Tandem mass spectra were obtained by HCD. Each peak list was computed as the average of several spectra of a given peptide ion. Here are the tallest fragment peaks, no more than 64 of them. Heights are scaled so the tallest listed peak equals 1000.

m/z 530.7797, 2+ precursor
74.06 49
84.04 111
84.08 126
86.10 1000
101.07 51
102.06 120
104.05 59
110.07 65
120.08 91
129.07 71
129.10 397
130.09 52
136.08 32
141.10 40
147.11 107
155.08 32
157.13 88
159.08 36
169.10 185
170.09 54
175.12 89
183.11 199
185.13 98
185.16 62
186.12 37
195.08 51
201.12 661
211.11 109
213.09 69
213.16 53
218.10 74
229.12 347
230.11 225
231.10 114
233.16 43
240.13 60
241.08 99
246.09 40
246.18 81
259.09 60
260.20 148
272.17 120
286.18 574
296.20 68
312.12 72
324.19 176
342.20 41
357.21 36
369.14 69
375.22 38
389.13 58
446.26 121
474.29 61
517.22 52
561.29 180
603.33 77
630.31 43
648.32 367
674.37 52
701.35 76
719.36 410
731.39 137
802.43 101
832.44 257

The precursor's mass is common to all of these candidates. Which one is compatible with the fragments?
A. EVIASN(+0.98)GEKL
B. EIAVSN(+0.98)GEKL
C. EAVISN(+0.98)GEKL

It is A, EVIASN(+0.98)GEKL.

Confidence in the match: secure
Matched peaks: 86.10 immonium L/I; 201.12 a2; 719.36 y7; 648.32 y6; 229.12 b2; 832.44 y8; 561.29 y5; 324.19 b3-H2O; 260.20 y2; 84.08 immonium K-NH3; 446.26 y4; 102.06 a1; 84.04 immonium E-H2O; 211.11 b2-H2O; 185.13 int. IA; 157.13 int. IA-CO; 701.35 y7-H2O; 185.16 int. VI-CO; 389.13 int. SN(+0.98)GE; 213.16 int. VI; 630.31 y6-H2O; 342.20 b3; 159.08 int. AS